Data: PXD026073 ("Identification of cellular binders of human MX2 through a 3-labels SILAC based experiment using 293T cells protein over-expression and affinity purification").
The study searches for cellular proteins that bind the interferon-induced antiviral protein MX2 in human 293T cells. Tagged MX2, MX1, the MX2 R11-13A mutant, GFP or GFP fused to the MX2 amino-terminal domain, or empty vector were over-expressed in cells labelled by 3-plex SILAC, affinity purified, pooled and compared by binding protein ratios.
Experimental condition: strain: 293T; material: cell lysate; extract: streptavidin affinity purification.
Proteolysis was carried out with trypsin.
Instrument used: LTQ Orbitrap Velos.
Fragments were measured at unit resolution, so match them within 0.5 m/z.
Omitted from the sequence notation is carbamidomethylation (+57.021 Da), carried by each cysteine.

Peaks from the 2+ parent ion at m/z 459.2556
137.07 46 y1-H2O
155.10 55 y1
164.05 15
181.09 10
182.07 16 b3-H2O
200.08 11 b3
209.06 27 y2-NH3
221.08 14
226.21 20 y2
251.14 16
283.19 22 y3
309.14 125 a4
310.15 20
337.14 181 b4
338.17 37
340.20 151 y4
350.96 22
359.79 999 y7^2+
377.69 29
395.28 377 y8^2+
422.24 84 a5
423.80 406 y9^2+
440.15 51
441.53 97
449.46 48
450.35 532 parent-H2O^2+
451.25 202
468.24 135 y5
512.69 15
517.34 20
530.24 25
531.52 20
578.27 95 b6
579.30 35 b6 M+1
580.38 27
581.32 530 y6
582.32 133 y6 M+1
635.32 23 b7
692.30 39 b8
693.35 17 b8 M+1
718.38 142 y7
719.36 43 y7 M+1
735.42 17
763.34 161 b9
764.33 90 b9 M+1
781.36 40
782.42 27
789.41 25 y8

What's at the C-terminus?
Lysine, written K.

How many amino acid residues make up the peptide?
Length: 10 residues.

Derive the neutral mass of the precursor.
916.497 Da, where the mass equals 2 times (m/z − 1.00728).

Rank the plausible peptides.
AGAHLQGGAK(+8)
Confidence: 99%
Competing matches: none found

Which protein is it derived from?
Glyceraldehyde-3-phosphate dehydrogenase (GAPDH, P04406), residues 108 to 117.

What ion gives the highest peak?
m/z 359.79 is identified as y7^2+, representing the last 7 residues (HLQGGAK), charge 2+.